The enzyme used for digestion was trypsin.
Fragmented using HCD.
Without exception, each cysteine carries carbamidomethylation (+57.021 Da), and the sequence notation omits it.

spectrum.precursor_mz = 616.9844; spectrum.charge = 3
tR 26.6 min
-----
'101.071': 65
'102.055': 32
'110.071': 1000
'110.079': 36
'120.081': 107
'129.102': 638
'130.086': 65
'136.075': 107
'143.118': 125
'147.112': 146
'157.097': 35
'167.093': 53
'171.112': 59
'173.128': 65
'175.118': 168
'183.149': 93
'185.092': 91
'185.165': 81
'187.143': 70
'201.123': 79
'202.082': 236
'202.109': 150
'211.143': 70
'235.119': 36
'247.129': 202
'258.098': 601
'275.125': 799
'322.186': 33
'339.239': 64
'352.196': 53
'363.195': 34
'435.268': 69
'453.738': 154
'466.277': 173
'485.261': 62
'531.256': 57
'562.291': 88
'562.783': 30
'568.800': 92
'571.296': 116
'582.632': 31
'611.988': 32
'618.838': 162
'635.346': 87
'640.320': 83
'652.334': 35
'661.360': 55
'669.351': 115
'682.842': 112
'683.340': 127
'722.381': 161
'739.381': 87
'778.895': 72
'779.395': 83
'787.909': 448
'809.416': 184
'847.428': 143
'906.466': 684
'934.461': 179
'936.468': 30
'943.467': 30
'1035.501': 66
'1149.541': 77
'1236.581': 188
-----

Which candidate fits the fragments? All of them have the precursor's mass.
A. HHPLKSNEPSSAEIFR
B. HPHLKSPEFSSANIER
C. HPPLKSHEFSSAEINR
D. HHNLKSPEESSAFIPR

A
Matches among the b and y ions: 17 for A, 7 for B, 2 for C and 7 for D.

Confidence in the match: almost certain
Fragment ions: Imm-E 102.055 | Imm-H 110.071 | Imm-F 120.081 | internal PS-CO 157.097 | y1 175.118 | internal PL-CO 183.149 | internal PS 185.092 | internal SN 202.082 | internal PL 211.143 | internal HP 235.119 | a2 247.129 | b2 275.125 | y2 322.186 | internal PLK 339.239 | y3 435.268 | y8^2 453.738 | b4 485.261 | y15^3 571.296 | y5 635.346 | internal PLKSNE 669.351 | y12^2 682.842 | y12^2 13C 683.340 | y6 722.381 | y13^2 739.381 | y14-NH3^2 779.395 | y14^2 787.909 | y7 809.416 | y15-H2O^2 847.428 | y8 906.466 | b8 943.467 | y9 1035.501 | y10 1149.541 | y11 1236.581